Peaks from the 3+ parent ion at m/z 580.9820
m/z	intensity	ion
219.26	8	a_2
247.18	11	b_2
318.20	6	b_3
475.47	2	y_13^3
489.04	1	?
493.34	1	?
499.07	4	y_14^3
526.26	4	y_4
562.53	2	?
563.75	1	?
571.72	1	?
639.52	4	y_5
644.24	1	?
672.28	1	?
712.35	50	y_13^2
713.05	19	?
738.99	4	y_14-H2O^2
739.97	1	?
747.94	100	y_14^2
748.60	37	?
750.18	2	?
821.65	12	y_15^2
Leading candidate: VFAPTAVSETVLN[Deamidated]VHR 85%
Elemental formula: C78H125N21O24
Calculated mass: 1739.9206 Da
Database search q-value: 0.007
Measured neutral mass: 1739.924 Da
Residues the ladder does not order: P4-V11, N13-R16

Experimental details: The sample analysed here came from Oncorhynchus mykiss. Eggs bead-pulverized in 1% SDS; 100 µg protein run briefly into SDS-PAGE, lanes cut, reduced, alkylated, trypsin in-gel digested; nanoLC C18 60 min gradient, Orbitrap top-4 data-dependent acquisition. Recorded for this sample: material: egg; extract: 1% SDS lysate, in-gel trypsin digest. Cleavage enzyme: trypsin. The measurements used LTQ Orbitrap Elite as the mass spectrometer and CID for fragmentation. Fragment m/z values are accurate only to about 0.5.